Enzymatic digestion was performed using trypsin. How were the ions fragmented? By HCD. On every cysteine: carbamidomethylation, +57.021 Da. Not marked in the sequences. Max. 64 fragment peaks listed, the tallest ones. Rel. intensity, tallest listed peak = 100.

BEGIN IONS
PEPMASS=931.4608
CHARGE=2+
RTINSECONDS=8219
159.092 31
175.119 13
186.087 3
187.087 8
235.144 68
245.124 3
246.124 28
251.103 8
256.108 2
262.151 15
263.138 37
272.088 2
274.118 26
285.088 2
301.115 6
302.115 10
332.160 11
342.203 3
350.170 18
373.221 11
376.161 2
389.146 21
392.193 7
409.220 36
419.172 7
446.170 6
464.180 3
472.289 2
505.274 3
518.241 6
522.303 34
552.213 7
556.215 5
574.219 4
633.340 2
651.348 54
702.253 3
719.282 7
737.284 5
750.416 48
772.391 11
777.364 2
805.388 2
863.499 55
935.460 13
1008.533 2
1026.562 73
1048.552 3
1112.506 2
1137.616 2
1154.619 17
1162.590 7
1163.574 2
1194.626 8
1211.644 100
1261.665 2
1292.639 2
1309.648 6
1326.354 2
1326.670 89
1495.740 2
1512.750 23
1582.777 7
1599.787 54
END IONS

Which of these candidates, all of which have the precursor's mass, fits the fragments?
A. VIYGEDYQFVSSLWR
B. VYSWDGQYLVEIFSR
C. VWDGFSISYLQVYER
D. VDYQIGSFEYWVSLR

Candidate B: VYSWDGQYLVEIFSR. Count of matched b and y ions: 1 for A, 16 for B, 2 for C and 1 for D.

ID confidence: firm, 99%
Ion assignments: 175.119 is y1; 262.151 is y2; 409.220 is y3; 522.303 is y4; 651.348 is y5; 750.416 is y6; 863.499 is y7; 1026.562 is y8; 1154.619 is y9; 1211.644 is y10; 1326.670 is y11; 1512.750 is y12; 1599.787 is y13; 263.138 is b2; 350.170 is b3; 1112.506 is b9; 392.193 is y3-NH3; 505.274 is y4-NH3; 633.340 is y5-H2O; 1194.626 is y10-NH3; 1309.648 is y11-NH3; 332.160 is b3-H2O; 518.241 is b4-H2O; 235.144 is a2; 186.087 is GQ internal; 246.124 is SW-CO internal; 251.103 is YS internal; 256.108 is SW-H2O internal; 274.118 is SW internal; 301.115 is DGQ internal; 302.115 is WD internal; 342.203 is LVE internal; 389.146 is SWD internal; 446.170 is SWDG internal; 464.180 is DGQY internal; 552.213 is YSWD internal; 159.092 is Imm-W